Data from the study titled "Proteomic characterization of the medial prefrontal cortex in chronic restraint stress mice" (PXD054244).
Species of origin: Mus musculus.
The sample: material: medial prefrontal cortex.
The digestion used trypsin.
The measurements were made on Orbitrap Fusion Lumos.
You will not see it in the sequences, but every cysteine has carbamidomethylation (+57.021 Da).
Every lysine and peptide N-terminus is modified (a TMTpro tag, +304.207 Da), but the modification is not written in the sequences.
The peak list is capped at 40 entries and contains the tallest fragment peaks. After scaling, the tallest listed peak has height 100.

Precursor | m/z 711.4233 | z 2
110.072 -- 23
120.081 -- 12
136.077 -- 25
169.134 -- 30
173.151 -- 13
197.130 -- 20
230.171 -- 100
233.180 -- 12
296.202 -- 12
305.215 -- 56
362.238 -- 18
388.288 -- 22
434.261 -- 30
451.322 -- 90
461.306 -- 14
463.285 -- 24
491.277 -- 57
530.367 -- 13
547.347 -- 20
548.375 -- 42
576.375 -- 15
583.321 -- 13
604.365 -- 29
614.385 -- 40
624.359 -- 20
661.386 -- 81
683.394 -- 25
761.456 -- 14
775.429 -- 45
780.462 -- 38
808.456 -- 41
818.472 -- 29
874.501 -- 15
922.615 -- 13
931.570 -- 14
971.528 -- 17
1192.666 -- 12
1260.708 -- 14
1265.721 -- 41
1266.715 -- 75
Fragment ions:
  451.322 y(1) +K
  614.385 y(2) +Y
  761.456 y(3) +F
  818.472 y(4) +G
  931.570 y(5) +L
  362.238 b(1) +G
  491.277 b(2) +E
  604.365 b(3) +L
  661.386 b(4) +G
  808.456 b(5) +F
  971.528 b(6) +Y
  463.285 a(2)
  576.375 a(3)
  780.462 a(5)
  120.081 imm(F)
  136.077 imm(Y)
  305.215 intact tag
Sequence: GELGFYK, 0.99
Modified residues: only the fixed ones
Molecular formula: C55[13C]14H106N10[15N]4O17
Theoretical neutral mass: 1420.8211 Da
Error: +7.7 ppm
From protein: Spectrin beta chain (Sptbn4, Q8VIE5)
Taxon: Mus musculus
Neutral mass: 1420.832 Da
Order taken from the database: none